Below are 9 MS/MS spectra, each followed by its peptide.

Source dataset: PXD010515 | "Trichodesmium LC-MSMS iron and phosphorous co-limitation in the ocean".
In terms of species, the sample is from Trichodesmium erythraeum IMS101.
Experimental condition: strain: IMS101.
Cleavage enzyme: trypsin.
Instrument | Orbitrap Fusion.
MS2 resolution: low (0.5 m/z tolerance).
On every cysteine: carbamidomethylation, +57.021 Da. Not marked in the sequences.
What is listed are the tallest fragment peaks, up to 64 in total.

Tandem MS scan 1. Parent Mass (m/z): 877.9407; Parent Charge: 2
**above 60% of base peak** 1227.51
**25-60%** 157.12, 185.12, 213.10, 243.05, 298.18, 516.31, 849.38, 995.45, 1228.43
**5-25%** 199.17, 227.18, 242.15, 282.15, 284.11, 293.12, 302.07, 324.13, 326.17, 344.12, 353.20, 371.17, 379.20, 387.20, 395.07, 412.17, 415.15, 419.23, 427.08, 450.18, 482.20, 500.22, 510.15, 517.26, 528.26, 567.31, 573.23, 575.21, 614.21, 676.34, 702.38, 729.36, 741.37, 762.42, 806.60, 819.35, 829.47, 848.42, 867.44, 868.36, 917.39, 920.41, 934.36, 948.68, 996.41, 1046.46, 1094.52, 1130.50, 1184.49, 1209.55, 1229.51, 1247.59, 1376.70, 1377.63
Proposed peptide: ALIETPPLAHWNTEY [99%]
Identified fragments: 157.12 a2, 185.12 b2, 293.12 y2-H2O, 298.18 b3, 412.17 y3, 427.08 b4, 500.22 a5, 510.15 b5-H2O, 528.26 b5, 614.21 y10^2+, 729.36 y12^2+, 849.38 y6, 920.41 y7, 1130.50 y9, 1209.55 y10-H2O, 1227.51 y10, 1228.43 y10 isotope

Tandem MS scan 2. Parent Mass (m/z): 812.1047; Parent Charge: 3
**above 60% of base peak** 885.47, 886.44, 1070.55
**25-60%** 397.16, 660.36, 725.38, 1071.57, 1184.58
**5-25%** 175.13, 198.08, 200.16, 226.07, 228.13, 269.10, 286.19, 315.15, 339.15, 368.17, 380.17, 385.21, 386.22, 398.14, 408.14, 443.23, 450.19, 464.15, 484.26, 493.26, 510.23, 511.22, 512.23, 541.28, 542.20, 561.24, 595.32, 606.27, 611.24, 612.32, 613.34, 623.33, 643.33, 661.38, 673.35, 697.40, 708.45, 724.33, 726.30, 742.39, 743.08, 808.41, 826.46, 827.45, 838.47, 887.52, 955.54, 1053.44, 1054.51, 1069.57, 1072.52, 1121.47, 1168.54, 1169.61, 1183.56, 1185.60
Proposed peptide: QVSWGALPGNQLLGQPQPIFQR [90%]
Identified fragments: 175.13 y1, 200.16 a2, 228.13 b2, 315.15 b3, 443.23 y7^2+, 450.19 y3, 611.24 b6-H2O, 643.33 y5-NH3, 660.36 y5, 661.38 y5 isotope, 724.33 b7-H2O, 725.38 b7-NH3, 726.30 b7-NH3 isotope, 742.39 b7, 885.47 y7, 886.44 y7 isotope, 1070.55 y9, 1071.57 y9 isotope, 1183.56 y10

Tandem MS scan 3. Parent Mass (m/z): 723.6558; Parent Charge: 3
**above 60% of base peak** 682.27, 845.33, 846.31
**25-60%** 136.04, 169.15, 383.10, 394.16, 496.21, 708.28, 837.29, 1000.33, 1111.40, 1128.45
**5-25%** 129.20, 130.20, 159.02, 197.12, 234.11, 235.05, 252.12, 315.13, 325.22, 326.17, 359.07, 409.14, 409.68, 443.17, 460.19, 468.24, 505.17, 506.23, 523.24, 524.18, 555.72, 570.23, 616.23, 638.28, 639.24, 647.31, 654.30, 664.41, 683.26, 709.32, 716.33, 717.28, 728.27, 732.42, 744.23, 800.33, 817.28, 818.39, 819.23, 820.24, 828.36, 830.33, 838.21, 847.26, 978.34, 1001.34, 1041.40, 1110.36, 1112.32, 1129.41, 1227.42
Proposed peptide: NHMLWYPVQYEGQECSK [99%]
Identified fragments: 136.04 immonium Y, 159.02 immonium W, 234.11 y2, 252.12 b2, 383.10 b3, 394.16 y3, 468.24 a4, 496.21 b4, 505.17 y4-H2O, 523.24 y4, 555.72 y9-H2O^2+, 682.27 b5, 683.26 b5 isotope, 708.28 y6, 709.32 y6 isotope, 744.23 y12^2+, 828.36 b6-NH3 or y13-H2O^2+, 837.29 y7, 838.21 y7 isotope, 845.33 b6, 846.31 b6 isotope, 1000.33 y8, 1001.34 y8 isotope, 1041.40 b8, 1111.40 y9-NH3, 1112.32 y9-NH3 isotope, 1128.45 y9, 1129.41 y9 isotope, 1227.42 y10

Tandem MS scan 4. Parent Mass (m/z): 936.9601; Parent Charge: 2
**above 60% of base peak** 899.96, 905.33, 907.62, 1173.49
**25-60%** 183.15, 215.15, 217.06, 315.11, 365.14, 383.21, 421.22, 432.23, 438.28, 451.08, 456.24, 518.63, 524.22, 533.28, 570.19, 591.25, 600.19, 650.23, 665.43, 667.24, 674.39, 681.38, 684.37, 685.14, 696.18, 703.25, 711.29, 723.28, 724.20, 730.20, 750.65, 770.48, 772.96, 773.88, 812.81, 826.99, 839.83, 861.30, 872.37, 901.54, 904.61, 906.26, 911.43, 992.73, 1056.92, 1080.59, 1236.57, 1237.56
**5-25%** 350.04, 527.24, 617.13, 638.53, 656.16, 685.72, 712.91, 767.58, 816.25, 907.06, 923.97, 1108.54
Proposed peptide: SFDTWQATNNAITYIK [90%]
Identified fragments: 217.06 b2-H2O, 350.04 b3, 451.08 b4, 524.22 y4, 1108.54 y10, 1236.57 y11 or b11

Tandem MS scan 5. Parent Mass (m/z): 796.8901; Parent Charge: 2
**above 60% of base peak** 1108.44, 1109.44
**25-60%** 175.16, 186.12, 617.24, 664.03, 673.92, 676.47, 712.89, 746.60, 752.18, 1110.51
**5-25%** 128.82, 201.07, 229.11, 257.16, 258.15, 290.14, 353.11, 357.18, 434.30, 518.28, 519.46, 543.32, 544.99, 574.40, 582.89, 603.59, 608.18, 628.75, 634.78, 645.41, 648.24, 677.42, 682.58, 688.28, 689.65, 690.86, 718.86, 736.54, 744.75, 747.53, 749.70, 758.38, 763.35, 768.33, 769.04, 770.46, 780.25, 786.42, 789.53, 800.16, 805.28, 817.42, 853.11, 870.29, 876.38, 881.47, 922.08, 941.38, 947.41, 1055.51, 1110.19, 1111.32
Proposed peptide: VEAGKPLAAYMGDDR [90%]
Identified fragments: 175.16 y1, 201.07 a2, 229.11 b2, 290.14 y2, 357.18 b4, 1108.44 y10

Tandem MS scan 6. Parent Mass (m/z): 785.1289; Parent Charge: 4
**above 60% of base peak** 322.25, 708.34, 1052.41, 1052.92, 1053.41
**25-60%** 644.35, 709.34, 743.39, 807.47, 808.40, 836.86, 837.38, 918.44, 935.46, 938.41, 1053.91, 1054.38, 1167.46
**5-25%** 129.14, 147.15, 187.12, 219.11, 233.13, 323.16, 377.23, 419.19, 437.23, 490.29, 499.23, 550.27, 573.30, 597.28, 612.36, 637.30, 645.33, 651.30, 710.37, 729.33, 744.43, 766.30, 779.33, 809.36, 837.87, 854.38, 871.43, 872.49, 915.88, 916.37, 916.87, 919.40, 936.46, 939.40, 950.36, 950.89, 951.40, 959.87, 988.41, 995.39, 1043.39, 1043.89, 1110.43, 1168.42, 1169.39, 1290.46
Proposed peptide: KQEIIGEYQTHETDTGSADVQVAM(+15.99)LTEK [99%]
Identified fragments: 129.14 y1-H2O or b2^2+, 147.15 y1, 377.23 y3, 490.29 y4, 499.23 b4, 612.36 b5, 637.30 y5, 651.30 b6-H2O, 708.34 y6, 709.34 y6 isotope, 779.33 b13^2+, 807.47 y7, 808.40 y7 isotope, 836.86 b14^2+, 916.37 b16^2+, 918.44 y8-NH3 or y25^3+, 935.46 y8, 936.46 y8 isotope, 959.87 b17^2+, 995.39 b18^2+, 1052.92 b19^2+

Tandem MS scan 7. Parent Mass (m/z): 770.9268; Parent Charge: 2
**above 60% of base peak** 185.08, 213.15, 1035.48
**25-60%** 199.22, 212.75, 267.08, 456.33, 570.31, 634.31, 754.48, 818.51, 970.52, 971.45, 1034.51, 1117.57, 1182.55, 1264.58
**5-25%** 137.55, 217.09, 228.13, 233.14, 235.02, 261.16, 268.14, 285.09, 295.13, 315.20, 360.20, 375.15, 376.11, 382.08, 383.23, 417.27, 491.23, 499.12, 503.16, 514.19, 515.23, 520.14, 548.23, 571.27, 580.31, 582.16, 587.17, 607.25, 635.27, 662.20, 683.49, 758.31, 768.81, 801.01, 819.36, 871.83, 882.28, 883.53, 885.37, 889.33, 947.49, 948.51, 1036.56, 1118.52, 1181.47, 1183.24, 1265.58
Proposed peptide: VLFFSEAINM(+15.99)ILK [99%]
Identified fragments: 185.08 a2, 213.15 b2, 360.20 b3, 634.31 y5, 635.27 y5 isotope, 818.51 y7, 819.36 y7 isotope, 947.49 y8, 1034.51 y9, 1181.47 y10, 1264.58 b11-NH3, 1265.58 b11-NH3 isotope

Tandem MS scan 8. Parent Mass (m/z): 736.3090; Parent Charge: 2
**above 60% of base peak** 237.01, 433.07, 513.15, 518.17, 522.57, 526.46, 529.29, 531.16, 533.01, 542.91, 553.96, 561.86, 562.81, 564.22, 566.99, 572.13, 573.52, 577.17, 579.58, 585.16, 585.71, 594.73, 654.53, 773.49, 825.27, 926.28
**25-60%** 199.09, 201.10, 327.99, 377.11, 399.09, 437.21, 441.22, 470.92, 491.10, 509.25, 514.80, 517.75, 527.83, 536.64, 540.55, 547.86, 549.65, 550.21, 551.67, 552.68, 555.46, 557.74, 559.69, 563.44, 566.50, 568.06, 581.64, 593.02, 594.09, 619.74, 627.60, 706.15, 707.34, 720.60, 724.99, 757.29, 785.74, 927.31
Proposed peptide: ESEAETTESMTEK [90%]
Identified fragments: 377.11 y3, 825.27 y7, 926.28 y8, 927.31 y8 isotope

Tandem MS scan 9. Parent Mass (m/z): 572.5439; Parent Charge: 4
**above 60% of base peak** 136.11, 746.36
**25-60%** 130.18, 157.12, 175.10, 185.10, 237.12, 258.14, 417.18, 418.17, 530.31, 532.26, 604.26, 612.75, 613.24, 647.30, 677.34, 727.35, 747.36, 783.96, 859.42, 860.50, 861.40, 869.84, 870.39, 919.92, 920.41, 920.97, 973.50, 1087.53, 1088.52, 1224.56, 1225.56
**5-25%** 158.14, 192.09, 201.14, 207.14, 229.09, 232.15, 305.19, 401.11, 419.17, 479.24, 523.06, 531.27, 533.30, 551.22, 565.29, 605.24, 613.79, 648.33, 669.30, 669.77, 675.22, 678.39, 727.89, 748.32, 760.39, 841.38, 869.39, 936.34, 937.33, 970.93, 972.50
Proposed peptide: IAYTTGDLDIHDIIVDKNDR [99%]
Identified fragments: 136.11 immonium Y, 157.12 a2 or y1-H2O, 175.10 y1, 185.10 b2, 532.26 y4, 533.30 y4 isotope, 612.75 y10^2+, 647.30 y5, 648.33 y5 isotope, 669.77 y11^2+, 727.35 y12^2+, 746.36 y6, 747.36 y6 isotope, 841.38 y14^2+ or y7-H2O, 859.42 y7, 860.50 y7 isotope, 869.84 y15^2+, 920.41 y16^2+, 970.93 y17^2+, 972.50 y8, 1087.53 y9, 1088.52 y9 isotope, 1224.56 y10